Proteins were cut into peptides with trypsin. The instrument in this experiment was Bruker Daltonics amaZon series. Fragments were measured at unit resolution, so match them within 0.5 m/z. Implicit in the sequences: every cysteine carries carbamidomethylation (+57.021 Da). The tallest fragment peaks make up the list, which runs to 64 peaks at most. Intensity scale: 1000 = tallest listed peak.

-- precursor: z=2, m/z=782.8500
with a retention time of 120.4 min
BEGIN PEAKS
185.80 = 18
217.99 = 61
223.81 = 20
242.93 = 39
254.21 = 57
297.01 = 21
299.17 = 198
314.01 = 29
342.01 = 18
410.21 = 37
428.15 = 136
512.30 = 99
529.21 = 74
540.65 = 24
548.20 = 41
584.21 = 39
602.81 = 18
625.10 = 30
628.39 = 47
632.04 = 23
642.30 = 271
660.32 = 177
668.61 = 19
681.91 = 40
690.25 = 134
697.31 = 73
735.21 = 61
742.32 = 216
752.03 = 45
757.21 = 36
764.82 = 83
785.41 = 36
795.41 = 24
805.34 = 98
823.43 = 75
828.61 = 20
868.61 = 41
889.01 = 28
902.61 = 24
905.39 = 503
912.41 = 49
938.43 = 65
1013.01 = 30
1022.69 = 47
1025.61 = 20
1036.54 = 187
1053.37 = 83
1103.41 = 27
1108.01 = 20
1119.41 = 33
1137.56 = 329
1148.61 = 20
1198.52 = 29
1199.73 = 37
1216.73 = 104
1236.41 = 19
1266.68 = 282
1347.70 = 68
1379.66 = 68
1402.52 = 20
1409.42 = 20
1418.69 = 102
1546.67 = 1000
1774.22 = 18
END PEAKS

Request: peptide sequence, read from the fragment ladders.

Precursor at m/z 782.8500 and 2+, hence neutral mass 1563.685 Da.

y series, read from the C-terminus, beginning at water plus a proton (19.018):
y2 217.99: +198.97 = perhaps A + K/Q (order unknown)
y? 742.32: +524.33 = a stretch of undetermined residues
y? 905.39: +163.07 = Y
y? 1036.54: +131.15 = M
y? 1137.56: +101.02 = T
y? 1266.68: +129.12 = E
y? 1379.66: +112.98 = L/I
MH+ exceeds the last y ion by 185.03, corresponding to perhaps A + N, or G + K/Q (order unknown)

b series, N-terminal end first, starting from the mass of a proton (1.007):
b? 299.17: +298.16 = a stretch of undetermined residues
b? 428.15: +128.98 = E
b? 529.21: +101.06 = T
b? 660.32: +131.11 = M
b? 823.43: +163.11 = Y
b? 938.43: +115.00 = D
b? 1053.37: +114.94 = D
b? 1216.73: +163.36 = Y
b? 1347.70: +130.97 = M
b? 1418.69: +70.99 = A
Taking water and the last b ion from MH+ leaves 127.99 = K/Q

These singly charged ions give only part of the sequence: <gap 185.03>LETMYDDYMA(K/Q). Mass does not tell L from I, so L stands for either.

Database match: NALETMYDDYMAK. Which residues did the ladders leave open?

185.03 = NA (calculated 185.080)
Calculated mass 1563.659 Da; observed 1563.685 Da.

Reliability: secure, 99%
Peak identities: 217.99 y2; 299.17 b3; 410.21 b4-18; 428.15 b4; 512.30 y4 or b5-17; 529.21 b5; 642.30 b6-18; 660.32 b6; 690.25 y11^2; 742.32 y6; 795.41 a7; 805.34 b7-18; 823.43 b7; 905.39 y7; 938.43 b8; 1025.61 a9; 1036.54 y8; 1053.37 b9; 1119.41 y9-18; 1137.56 y9; 1198.52 b10-18; 1216.73 b10; 1266.68 y10; 1347.70 b11; 1379.66 y11; 1418.69 b12